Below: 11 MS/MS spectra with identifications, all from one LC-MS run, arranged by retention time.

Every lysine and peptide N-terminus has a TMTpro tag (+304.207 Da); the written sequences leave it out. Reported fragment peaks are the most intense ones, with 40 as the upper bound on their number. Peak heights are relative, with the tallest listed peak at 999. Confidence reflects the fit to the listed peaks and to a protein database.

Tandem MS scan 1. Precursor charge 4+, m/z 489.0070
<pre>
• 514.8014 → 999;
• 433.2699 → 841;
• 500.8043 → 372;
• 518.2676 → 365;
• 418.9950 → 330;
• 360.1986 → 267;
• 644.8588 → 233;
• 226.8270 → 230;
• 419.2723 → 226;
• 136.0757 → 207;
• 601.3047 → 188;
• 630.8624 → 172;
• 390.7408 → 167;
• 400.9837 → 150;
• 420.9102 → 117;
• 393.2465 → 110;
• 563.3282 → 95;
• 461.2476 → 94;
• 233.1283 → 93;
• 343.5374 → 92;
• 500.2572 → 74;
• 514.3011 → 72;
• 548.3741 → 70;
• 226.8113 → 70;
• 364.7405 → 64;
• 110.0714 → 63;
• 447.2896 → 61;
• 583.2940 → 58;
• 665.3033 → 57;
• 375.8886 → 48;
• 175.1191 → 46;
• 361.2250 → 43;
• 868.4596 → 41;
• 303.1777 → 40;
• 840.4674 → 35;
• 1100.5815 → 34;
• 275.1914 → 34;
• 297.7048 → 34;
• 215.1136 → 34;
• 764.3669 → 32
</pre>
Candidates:
#1 GRPLHYPYM[Oxidation]GTGAGR, probability 99%
Calculated mass: 1952.0011 Da | Error: -1.1 ppm | Protein: Acetylornithine/succinyldiaminopimelate aminotransferase (argD, Q6MRF9) | Protein positions: 59-73
Labelled peaks:
m/z 110.0714: imm(H)
m/z 136.0757: imm(Y)
m/z 175.1191: y1
m/z 215.1136: y2-NH3
m/z 303.1777: y3
m/z 343.5374: b6^3
m/z 360.1986: y4
m/z 364.7405: b4^2
m/z 375.8886: b7^3
m/z 433.2699: b5^2
m/z 461.2476: y5
m/z 500.2572: y6-H2O
m/z 514.8014: b6^2
m/z 518.2676: y6
m/z 563.3282: b7^2
m/z 601.3047: y7-CH4SO
m/z 644.8588: b8^2
m/z 665.3033: y7
m/z 764.3669: y8-CH4SO

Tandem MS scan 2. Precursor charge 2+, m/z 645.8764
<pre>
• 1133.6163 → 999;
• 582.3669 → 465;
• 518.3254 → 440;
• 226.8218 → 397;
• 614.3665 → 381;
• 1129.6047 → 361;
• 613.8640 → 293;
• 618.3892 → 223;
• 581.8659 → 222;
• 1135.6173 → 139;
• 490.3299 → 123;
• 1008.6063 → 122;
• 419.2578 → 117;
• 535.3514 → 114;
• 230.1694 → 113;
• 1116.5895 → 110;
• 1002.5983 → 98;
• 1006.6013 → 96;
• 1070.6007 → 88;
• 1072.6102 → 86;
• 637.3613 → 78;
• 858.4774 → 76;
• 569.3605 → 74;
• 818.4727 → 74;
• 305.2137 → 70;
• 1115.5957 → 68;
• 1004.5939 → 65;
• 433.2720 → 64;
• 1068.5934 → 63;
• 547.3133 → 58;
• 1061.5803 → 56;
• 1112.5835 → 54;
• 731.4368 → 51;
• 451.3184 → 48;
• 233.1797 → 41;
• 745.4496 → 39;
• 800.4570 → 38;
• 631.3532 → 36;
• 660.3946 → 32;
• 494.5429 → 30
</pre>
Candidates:
#1 QNIASIQGR, probability 90%
Calculated mass: 1289.7376 Da | Error: +0.5 ppm | Protein: Lipoprotein (Bd1790, Q6MM54) | Protein positions: 219-227
Labelled peaks:
m/z 305.2137: cleaved tag
m/z 433.2720: b1
m/z 547.3133: b2
m/z 631.3532: y6
m/z 637.3613: precursor-NH3^2
m/z 660.3946: b3
m/z 731.4368: b4
m/z 800.4570: b5-H2O
m/z 818.4727: b5
m/z 858.4774: y8

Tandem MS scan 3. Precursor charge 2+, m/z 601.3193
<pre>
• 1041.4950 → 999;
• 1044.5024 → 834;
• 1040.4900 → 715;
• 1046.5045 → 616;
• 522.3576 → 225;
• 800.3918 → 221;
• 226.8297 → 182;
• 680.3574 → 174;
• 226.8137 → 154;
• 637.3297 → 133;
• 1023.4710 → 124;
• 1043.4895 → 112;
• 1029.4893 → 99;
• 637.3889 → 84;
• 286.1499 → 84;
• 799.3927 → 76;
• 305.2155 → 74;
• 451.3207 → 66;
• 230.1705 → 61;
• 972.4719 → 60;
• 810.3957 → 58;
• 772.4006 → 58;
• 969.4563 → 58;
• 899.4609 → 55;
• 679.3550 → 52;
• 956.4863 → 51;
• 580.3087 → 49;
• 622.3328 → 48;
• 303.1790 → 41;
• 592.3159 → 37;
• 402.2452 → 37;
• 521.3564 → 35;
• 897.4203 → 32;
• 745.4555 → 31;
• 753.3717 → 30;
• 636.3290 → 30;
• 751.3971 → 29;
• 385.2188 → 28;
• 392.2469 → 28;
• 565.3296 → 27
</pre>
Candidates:
#1 SGMGYVGAR, probability 99%
Calculated mass: 1200.6246 Da | Error: -0.4 ppm | Protein: Inosine-5'-monophosphate dehydrogenase (guaB, Q6MLD1) | Protein positions: 439-447
Labelled peaks:
m/z 286.1499: y3-NH3
m/z 303.1790: y3
m/z 305.2155: cleaved tag
m/z 385.2188: y4-NH3
m/z 392.2469: b1
m/z 402.2452: y4
m/z 580.3087: b3
m/z 592.3159: precursor-H2O^2
m/z 622.3328: y6
m/z 637.3297: b4
m/z 753.3717: y7
m/z 772.4006: a5
m/z 800.3918: b5
m/z 810.3957: y8
m/z 899.4609: b6
m/z 956.4863: b7

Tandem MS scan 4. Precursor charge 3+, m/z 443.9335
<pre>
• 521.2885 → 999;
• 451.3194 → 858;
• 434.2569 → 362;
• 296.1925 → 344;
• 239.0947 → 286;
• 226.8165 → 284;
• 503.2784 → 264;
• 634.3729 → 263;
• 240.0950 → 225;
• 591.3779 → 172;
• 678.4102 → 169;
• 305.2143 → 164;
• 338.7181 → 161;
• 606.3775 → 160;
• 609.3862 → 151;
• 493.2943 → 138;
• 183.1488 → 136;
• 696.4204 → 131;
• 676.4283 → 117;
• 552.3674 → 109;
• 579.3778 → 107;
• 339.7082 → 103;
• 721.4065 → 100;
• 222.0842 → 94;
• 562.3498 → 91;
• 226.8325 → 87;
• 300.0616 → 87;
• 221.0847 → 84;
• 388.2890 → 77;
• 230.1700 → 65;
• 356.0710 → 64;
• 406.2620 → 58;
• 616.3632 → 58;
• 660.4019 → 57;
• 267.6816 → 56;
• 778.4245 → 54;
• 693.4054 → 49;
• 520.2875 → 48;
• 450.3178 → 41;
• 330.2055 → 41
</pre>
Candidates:
#1 ESLSGTK, probability 99%
Calculated mass: 1328.7797 Da | Error: -0.8 ppm | Protein: Fused isobutyryl-CoA mutase (icmF, Q6MLZ8) | Protein positions: 527-533
Labelled peaks:
m/z 267.6816: y2-H2O^2
m/z 296.1925: y3-H2O^2
m/z 305.2143: cleaved tag
m/z 339.7082: y4-H2O^2
m/z 406.2620: a1
m/z 434.2569: b1
m/z 451.3194: y1
m/z 493.2943: a2
m/z 503.2784: b2-H2O
m/z 521.2885: b2
m/z 552.3674: y2
m/z 591.3779: y3-H2O
m/z 606.3775: a3
m/z 609.3862: y3
m/z 616.3632: b3-H2O
m/z 634.3729: b3
m/z 678.4102: y4-H2O
m/z 693.4054: a4
m/z 696.4204: y4
m/z 721.4065: b4
m/z 778.4245: b5

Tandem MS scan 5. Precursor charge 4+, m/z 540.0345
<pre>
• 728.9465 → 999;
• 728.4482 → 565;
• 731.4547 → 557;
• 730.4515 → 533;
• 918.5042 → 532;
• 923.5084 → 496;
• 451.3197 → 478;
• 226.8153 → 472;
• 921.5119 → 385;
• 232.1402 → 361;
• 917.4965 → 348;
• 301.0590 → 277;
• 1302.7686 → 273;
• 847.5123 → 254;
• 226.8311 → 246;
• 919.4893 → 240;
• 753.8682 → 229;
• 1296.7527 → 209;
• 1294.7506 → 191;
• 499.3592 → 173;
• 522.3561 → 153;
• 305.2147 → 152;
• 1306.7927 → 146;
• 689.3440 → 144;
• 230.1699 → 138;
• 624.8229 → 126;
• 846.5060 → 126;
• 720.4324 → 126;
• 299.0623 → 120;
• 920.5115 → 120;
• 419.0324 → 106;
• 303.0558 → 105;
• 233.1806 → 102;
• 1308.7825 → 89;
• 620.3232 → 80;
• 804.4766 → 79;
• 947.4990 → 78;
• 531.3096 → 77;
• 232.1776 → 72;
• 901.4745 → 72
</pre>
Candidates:
#1 TDEEIRAEEEEAK, probability 90%
Calculated mass: 2156.1094 Da | Error: -0.2 ppm | Protein: ATP-dependent Clp protease ATP-binding subunit ClpX (clpX, Q6MH12) | Protein positions: 414-426
Labelled peaks:
m/z 305.2147: cleaved tag
m/z 451.3197: y1
m/z 522.3561: y2
m/z 624.8229: b8^2
m/z 689.3440: b9^2
m/z 753.8682: b10^2

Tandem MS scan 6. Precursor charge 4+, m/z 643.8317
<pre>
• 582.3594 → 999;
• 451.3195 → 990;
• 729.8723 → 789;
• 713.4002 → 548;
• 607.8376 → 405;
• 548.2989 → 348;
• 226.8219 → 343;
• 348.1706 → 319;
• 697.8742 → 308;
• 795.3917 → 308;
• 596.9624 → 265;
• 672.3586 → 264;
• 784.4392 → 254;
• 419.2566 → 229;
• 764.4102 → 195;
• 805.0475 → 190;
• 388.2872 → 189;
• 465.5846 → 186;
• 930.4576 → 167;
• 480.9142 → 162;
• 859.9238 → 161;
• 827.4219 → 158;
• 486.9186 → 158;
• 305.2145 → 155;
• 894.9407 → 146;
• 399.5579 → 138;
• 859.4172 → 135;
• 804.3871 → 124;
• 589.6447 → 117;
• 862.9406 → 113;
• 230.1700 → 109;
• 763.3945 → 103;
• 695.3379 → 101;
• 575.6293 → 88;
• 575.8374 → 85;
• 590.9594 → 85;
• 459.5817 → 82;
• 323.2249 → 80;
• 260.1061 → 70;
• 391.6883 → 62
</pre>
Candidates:
#1 NEM[Oxidation]SKEDMQAAMMK, probability 99%
Calculated mass: 2571.2987 Da | Error: -0.4 ppm | Protein: Peptidyl-prolyl cis-trans isomerase (fkpA, Q6MK44) | Protein positions: 69-82
Labelled peaks:
m/z 260.1061: int. MQ
m/z 305.2145: cleaved tag
m/z 419.2566: b1
m/z 451.3195: y1
m/z 548.2989: b2
m/z 582.3594: y2
m/z 607.8376: b5^2
m/z 672.3586: b6^2
m/z 695.3379: b3
m/z 713.4002: y3
m/z 729.8723: b7^2
m/z 764.4102: int. SKED
m/z 784.4392: y4
m/z 795.3917: b8^2
m/z 859.4172: b9^2
m/z 859.9238: b9^2 iso1
m/z 894.9407: b10^2
m/z 930.4576: b11^2

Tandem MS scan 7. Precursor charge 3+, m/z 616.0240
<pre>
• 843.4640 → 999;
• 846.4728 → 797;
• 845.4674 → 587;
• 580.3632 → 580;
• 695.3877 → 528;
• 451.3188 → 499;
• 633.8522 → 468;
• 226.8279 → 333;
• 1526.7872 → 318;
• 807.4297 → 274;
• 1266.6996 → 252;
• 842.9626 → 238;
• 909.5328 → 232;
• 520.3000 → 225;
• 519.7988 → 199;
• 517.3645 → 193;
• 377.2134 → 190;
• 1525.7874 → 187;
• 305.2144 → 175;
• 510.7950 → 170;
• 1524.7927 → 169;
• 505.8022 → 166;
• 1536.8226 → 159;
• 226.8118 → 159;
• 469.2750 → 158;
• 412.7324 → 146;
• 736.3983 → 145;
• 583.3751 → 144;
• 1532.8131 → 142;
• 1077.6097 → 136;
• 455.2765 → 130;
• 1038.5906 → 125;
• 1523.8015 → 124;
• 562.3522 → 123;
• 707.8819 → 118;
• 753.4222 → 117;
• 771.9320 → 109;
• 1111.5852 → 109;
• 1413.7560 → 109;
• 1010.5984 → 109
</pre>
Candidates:
#1 RYEALTLDEK, probability 99%
Calculated mass: 1845.0493 Da | Error: +0.5 ppm | Protein: Molecular chaperone, Hsp70 family (hsp, Q6MI83) | Protein positions: 26-35
Labelled peaks:
m/z 305.2144: cleaved tag
m/z 377.2134: b3^2
m/z 412.7324: b4^2
m/z 451.3188: y1
m/z 469.2750: b5^2
m/z 510.7950: b6-H2O^2
m/z 519.7988: b6^2
m/z 520.3000: b6^2 iso1
m/z 562.3522: y2-H2O
m/z 580.3632: y2
m/z 633.8522: b8^2
m/z 695.3877: y3
m/z 736.3983: b3-NH3
m/z 753.4222: b3
m/z 807.4297: b4-NH3
m/z 1010.5984: a6
m/z 1038.5906: b6
m/z 1266.6996: b8

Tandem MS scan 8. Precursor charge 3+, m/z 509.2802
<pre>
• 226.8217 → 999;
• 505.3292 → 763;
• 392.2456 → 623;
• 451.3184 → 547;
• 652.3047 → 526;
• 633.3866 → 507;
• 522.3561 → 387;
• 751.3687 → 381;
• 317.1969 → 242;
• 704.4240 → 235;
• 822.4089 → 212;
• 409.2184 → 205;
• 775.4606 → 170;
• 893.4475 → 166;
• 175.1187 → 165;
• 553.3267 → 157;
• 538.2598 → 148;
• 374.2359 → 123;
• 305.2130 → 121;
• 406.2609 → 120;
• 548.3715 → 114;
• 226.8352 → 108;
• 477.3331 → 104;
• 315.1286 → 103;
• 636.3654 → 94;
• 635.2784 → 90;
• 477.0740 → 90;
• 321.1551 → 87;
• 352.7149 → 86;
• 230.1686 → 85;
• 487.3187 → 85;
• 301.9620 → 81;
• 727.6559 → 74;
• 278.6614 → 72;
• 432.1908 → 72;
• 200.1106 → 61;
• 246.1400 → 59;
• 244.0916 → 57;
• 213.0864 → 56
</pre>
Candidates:
#1 SLQAAVNEAYR, probability 99%
Calculated mass: 1524.8221 Da | Error: -2.2 ppm | Protein: DNA mismatch repair protein MutL (mutL, Q6MMR0) | Protein positions: 263-273
Labelled peaks:
m/z 175.1187: y1
m/z 244.0916: int. NE
m/z 305.2130: cleaved tag
m/z 315.1286: int. NEA
m/z 321.1551: y2-NH3
m/z 392.2456: b1
m/z 409.2184: y3
m/z 477.3331: a2
m/z 487.3187: b2-H2O
m/z 505.3292: b2
m/z 538.2598: y4
m/z 633.3866: b3
m/z 635.2784: y5-NH3
m/z 652.3047: y5
m/z 704.4240: b4
m/z 751.3687: y6
m/z 775.4606: b5
m/z 822.4089: y7
m/z 893.4475: y8

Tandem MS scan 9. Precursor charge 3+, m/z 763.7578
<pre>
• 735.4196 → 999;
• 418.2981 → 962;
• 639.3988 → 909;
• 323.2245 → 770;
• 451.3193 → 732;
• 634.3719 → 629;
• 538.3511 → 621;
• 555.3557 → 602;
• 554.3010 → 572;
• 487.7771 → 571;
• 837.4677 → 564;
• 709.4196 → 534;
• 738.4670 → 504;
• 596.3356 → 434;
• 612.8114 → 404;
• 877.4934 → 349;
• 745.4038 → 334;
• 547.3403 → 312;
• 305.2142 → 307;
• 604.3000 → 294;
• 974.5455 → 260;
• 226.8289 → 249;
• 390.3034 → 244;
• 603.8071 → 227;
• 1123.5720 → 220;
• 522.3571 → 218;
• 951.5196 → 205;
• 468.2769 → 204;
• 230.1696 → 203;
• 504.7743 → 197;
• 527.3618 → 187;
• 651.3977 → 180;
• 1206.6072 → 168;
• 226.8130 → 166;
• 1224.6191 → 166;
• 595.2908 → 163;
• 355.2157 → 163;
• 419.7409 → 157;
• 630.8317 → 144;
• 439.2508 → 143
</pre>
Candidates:
#1 YQLQNGDTVEVVTSK, probability 99%
Calculated mass: 2288.2509 Da | Error: +0.3 ppm | Protein: GTP pyrophosphokinase (Bd1570, Q6MMQ6) | Protein positions: 449-463
Labelled peaks:
m/z 305.2142: cleaved tag
m/z 451.3193: y1
m/z 468.2769: b1
m/z 538.3511: y2
m/z 596.3356: b2
m/z 639.3988: y3
m/z 709.4196: b3
m/z 738.4670: y4
m/z 951.5196: b5
m/z 1123.5720: b7
m/z 1206.6072: b8-H2O
m/z 1224.6191: b8

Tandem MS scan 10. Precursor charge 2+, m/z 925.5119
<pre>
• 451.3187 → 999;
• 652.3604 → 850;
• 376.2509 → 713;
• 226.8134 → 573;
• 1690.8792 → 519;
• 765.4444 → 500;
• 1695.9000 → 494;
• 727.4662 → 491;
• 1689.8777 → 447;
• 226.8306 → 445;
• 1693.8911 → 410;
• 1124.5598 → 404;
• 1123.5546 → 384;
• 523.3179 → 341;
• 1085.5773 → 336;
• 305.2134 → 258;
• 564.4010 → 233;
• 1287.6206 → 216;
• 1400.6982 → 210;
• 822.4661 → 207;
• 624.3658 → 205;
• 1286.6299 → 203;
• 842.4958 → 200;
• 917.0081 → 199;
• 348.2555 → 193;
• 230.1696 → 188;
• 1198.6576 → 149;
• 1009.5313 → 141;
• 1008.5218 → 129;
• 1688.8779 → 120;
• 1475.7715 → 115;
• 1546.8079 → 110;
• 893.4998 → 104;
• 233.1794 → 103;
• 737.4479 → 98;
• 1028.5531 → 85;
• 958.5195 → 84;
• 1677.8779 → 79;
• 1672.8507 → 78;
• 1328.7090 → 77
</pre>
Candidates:
#1 AFEIGADDYIK, probability 99%
Calculated mass: 1849.0119 Da | Error: -1.4 ppm | Protein: Putative transcriptional regulator PhoB-like (Bd0374, Q6MQT6) | Protein positions: 135-145
Labelled peaks:
m/z 305.2134: cleaved tag
m/z 348.2555: a1
m/z 376.2509: b1
m/z 451.3187: y1
m/z 523.3179: b2
m/z 564.4010: y2
m/z 624.3658: a3
m/z 652.3604: b3
m/z 727.4662: y3
m/z 737.4479: a4
m/z 765.4444: b4
m/z 822.4661: b5
m/z 842.4958: y4
m/z 893.4998: b6
m/z 1008.5218: b7
m/z 1009.5313: b7 iso1
m/z 1028.5531: y6
m/z 1085.5773: y7
m/z 1123.5546: b8
m/z 1124.5598: b8 iso1
m/z 1198.6576: y8
m/z 1286.6299: b9

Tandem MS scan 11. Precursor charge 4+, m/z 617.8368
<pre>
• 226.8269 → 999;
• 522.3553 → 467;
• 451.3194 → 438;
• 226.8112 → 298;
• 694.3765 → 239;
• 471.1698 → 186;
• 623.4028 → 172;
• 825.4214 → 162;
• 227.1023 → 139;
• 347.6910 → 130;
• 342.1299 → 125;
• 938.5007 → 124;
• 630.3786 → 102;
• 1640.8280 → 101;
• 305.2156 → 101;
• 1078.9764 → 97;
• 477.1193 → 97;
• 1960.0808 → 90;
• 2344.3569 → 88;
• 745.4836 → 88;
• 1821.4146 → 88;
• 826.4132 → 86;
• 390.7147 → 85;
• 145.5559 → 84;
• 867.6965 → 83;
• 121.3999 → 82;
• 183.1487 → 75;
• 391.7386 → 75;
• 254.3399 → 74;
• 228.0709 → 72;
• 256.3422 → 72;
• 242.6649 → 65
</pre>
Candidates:
#1 IM[Oxidation]EMLNIPEDEPITAK, probability 90%
Calculated mass: 2467.3199 Da | Error: -0.7 ppm | Protein: Protein translocase subunit SecA (secA, Q6MR29) | Protein positions: 593-608
Labelled peaks:
m/z 305.2156: cleaved tag
m/z 342.1299: int. PED
m/z 451.3194: y1
m/z 471.1698: int. PEDE
m/z 522.3553: y2
m/z 623.4028: y3
m/z 630.3786: b3-CH4SO
m/z 694.3765: b3
m/z 825.4214: b4
m/z 938.5007: b5

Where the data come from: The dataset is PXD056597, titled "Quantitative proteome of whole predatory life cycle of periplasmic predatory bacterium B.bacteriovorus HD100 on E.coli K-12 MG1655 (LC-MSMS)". Species sampled: Bdellovibrio bacteriovorus HD100. Sample details: strain: HD100 and K-12 MG1655; material: cell pellet; genotype: wild type; medium: Ca/HEPES buffer. The digest was prepared with trypsin. The mass spectrometer used for acquisition was Orbitrap Fusion Lumos.